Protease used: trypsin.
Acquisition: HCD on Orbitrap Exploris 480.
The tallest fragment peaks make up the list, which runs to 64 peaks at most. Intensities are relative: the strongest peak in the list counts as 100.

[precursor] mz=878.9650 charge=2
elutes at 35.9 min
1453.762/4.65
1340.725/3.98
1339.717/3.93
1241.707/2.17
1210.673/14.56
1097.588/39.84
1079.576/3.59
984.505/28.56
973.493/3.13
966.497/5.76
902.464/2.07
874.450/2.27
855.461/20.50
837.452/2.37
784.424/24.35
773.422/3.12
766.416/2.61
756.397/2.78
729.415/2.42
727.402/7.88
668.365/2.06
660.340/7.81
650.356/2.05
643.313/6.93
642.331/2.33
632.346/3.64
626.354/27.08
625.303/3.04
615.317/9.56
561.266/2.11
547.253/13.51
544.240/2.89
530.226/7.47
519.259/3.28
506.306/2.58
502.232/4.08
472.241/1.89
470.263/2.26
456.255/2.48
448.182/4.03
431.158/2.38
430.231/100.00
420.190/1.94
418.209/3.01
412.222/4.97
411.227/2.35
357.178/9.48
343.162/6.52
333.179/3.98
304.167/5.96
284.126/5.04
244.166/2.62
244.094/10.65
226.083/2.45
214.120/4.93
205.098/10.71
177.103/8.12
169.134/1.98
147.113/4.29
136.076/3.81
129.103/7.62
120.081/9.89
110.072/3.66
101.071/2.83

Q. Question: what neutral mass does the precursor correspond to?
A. That works out to 1755.915 Da: (m/z − 1.00728) × 2.

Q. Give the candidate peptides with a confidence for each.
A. GFVNEIIEAGTPVPGEK (confident)

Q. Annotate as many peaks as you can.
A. {"430.231": "y4", "1097.588": "y11", "984.505": "y10", "626.354": "y6", "784.424": "y8", "855.461": "y9", "1210.673": "y12", "547.253": "b5", "205.098": "b2", "244.094": "int. NE", "120.081": "immonium F", "357.178": "int. NEI", "177.103": "a2", "727.402": "y7", "660.340": "b6", "129.103": "y1-H2O", "530.226": "b5-NH3", "643.313": "b6-NH3", "343.162": "int. VNE", "304.167": "b3", "966.497": "y10-H2O", "284.126": "int. PGE", "412.222": "y4-H2O", "214.120": "int. VN", "1453.762": "y14", "147.113": "y1", "333.179": "y3", "1340.725": "y13 M+1", "1339.717": "y13", "632.346": "a6", "1079.576": "y11-H2O", "519.259": "a5", "773.422": "b7", "418.209": "b4", "756.397": "b7-NH3", "766.416": "y8-H2O", "226.083": "int. NE-H2O", "837.452": "y9-H2O", "642.331": "b6-H2O", "470.263": "int. NEII", "902.464": "b8"}

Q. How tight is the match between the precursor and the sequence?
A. Theoretical m/z = 878.9594, thus error = +6.3 ppm.

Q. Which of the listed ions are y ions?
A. y1, y3, y4, y6, y7, y8, y9, y10, y11, y12, y13 and y14.

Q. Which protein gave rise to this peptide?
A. H(2)/formate:CoB-CoM heterodisulfide,ferredoxin reductase subunit C2 (hdrC2, Q6LYD7, Methanococcus maripaludis), residues 10 to 26.

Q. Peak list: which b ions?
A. b2, b3, b4, b5, b6, b7 and b8.